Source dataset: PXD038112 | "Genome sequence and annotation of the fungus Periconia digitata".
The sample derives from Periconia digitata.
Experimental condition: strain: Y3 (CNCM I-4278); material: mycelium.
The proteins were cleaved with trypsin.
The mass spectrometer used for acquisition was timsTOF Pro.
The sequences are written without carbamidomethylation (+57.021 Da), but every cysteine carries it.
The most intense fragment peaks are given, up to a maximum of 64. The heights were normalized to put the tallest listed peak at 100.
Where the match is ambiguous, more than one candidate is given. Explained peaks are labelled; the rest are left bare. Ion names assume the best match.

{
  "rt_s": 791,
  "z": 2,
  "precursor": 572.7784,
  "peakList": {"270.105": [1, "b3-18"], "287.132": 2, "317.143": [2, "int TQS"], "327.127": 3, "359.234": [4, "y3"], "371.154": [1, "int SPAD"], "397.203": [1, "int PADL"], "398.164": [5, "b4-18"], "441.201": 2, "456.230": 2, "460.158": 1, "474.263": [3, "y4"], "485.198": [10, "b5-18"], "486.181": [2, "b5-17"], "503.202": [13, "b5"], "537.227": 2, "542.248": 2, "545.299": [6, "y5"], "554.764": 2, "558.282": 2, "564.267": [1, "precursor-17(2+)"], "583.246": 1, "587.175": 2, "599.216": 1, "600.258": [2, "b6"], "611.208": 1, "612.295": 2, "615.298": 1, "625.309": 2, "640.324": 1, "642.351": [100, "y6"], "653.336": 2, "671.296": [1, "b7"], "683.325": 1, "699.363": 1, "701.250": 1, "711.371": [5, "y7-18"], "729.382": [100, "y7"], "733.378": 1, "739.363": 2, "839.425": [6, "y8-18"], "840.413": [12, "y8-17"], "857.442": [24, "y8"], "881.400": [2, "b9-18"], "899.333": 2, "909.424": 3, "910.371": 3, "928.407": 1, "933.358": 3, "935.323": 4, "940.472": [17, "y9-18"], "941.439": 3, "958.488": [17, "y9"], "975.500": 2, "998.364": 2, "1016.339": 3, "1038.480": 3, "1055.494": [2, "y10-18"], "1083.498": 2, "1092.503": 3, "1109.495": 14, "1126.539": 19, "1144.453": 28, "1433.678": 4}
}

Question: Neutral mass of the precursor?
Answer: 1143.542 Da, found by subtracting 1.00728 from the m/z and multiplying the difference by 2.

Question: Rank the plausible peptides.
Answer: ADTQSPADLAR (prob. 0.99)

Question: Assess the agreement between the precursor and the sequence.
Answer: A theoretical m/z of 572.7833 puts the error at -8.5 ppm.

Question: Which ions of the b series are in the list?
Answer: b5, b6 and b7.

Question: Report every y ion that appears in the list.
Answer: y3, y4, y5, y6, y7, y8 and y9.

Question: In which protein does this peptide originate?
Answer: Septin-type G domain-containing protein (PDIGIT_LOCUS3028, A0A9W4U7V6), residues 175 to 185.